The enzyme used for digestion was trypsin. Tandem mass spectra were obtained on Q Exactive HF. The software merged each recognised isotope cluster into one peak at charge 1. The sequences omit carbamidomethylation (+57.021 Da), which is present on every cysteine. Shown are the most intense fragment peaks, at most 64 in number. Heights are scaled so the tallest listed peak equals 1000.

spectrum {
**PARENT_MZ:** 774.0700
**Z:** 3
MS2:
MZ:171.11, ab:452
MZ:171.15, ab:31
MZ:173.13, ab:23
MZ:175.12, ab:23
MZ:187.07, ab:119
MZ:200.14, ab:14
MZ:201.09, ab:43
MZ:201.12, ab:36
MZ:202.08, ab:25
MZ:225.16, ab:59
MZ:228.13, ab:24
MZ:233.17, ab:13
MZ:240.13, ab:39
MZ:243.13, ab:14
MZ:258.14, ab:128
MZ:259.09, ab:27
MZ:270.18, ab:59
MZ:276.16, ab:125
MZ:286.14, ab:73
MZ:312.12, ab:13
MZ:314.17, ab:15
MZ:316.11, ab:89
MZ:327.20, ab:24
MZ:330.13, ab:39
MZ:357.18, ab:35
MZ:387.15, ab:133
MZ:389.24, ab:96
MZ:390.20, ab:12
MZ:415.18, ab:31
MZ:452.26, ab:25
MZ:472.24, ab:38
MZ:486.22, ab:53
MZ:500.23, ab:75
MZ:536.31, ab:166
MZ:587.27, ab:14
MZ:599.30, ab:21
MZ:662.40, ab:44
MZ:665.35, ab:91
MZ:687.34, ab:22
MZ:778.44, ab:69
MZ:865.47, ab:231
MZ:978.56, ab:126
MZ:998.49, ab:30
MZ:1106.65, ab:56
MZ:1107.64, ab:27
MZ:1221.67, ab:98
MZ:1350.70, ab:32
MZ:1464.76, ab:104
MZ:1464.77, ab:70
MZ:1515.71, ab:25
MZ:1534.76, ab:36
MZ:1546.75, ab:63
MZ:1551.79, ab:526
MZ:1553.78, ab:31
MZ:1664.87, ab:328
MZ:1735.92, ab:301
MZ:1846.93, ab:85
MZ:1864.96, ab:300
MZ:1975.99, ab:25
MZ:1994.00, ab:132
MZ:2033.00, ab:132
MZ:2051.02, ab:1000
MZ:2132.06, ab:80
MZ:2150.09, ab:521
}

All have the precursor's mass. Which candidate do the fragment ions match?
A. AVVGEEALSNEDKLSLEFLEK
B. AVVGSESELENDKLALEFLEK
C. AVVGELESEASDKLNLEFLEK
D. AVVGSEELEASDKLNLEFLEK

A (AVVGEEALSNEDKLSLEFLEK). Ion matches (b and y): 20 for A, 11 for B, 12 for C and 11 for D.

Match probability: 0.99
Fragment annotation: 2051.02 -> y18; 1551.79 -> y13; 2150.09 -> y19; 171.11 -> b2; 1664.87 -> y14; 1735.92 -> y15; 1864.96 -> y16; 865.47 -> y7; 536.31 -> y4; 387.15 -> internal GEEA; 2033.00 -> y18-H2O; 1994.00 -> y17; 258.14 -> y2-H2O; 978.56 -> y8; 276.16 -> y2; 187.07 -> internal GE; 1464.76 -> y12; 1221.67 -> y10; 389.24 -> y3; 665.35 -> y5; 316.11 -> internal GEE; 1846.93 -> y16-H2O; 2132.06 -> y19-H2O; 286.14 -> internal VGE; 778.44 -> y6; 270.18 -> b3; 1106.65 -> y9; 201.09 -> internal EA; 1534.76 -> y13-NH3; 201.12 -> internal LS; 415.18 -> internal VGEE; 259.09 -> internal EE; 1975.99 -> y17-H2O; 202.08 -> internal SN; 327.20 -> b4; 173.13 -> internal LS-CO; 314.17 -> internal EAL; 243.13 -> internal LE; 390.20 -> internal LEF